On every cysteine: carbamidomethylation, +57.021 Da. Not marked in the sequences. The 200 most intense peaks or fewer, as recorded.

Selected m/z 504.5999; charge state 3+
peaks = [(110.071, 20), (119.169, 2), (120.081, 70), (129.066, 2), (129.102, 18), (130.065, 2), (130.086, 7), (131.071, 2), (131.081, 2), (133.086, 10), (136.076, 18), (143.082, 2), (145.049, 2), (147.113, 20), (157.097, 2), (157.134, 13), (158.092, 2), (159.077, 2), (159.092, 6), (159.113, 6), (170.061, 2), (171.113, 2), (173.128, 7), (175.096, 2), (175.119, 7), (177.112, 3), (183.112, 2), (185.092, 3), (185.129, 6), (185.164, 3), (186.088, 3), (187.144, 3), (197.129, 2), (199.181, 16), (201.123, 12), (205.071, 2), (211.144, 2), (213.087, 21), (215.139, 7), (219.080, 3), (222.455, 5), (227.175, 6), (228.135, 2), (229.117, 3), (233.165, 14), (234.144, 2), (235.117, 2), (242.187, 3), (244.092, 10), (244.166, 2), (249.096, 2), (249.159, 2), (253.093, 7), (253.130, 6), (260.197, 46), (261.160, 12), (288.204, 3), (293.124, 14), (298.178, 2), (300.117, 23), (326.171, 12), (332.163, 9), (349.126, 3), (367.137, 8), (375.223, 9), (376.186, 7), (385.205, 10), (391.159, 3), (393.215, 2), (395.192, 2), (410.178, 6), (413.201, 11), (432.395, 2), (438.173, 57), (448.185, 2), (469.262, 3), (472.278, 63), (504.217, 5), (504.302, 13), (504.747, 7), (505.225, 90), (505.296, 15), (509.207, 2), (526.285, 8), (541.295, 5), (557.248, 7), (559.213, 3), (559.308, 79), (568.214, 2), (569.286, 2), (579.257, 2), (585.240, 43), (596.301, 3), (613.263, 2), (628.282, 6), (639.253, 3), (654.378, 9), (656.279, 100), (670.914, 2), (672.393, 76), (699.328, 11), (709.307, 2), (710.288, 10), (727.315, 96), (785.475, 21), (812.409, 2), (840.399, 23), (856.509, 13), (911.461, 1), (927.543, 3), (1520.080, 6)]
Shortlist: {"HDNAFAALLSPDIK": "near certain"}
Elemental formula: C68H106N18O21
Error: -0.1 ppm
Order not fixed by the main ion series: H1-D2
Fragment assignments: 147.113 y1, 260.197 y2, 375.223 y3, 472.278 y4, 559.308 y5, 672.393 y6, 785.475 y7, 856.509 y8, 927.543 y9, 253.093 b2, 367.137 b3, 438.173 b4, 585.240 b5, 293.124 b5²⁺, 656.279 b6, 727.315 b7, 840.399 b8, 569.286 b11²⁺, 129.102 y1-H2O, 130.086 y1-NH3, 242.187 y2-H2O, 541.295 y5-H2O, 654.378 y6-H2O, 349.126 b3-H2O, 568.214 b5-NH3, 639.253 b6-NH3, 709.307 b7-H2O, 710.288 b7-NH3, 410.178 a4, 557.248 a5, 628.282 a6, 812.409 a8, 143.082 int. AA, 157.097 int. SP-CO, 157.134 int. AL-CO, 158.092 int. NA-CO, 173.128 int. LS-CO, 183.112 int. LS-H2O, 185.092 int. SP, 185.129 int. AL, 186.088 int. NA, 199.181 int. LL-CO, 201.123 int. LS, 213.087 int. PD, 227.175 int. LL, 229.117 int. DI, 298.178 int. LSP, 300.117 int. SPD, 326.171 int. PDI, 413.201 int. LSPD, 448.185 int. DNAF, 110.071 H immonium, 120.081 F immonium

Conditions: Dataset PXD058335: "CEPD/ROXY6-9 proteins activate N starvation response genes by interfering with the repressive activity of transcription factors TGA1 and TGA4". Taxonomy: Arabidopsis thaliana. The sample: strain: Col-0; material: root; treatment: biotin 150 µM, 1 h; extract: streptavidin pull-down of biotinylated proteins. The proteins were cleaved with trypsin. The mass spectrometer was Q Exactive HF. The peak lists were processed by MaxQuant, which moves fragments of known charge to their 1+ m/z.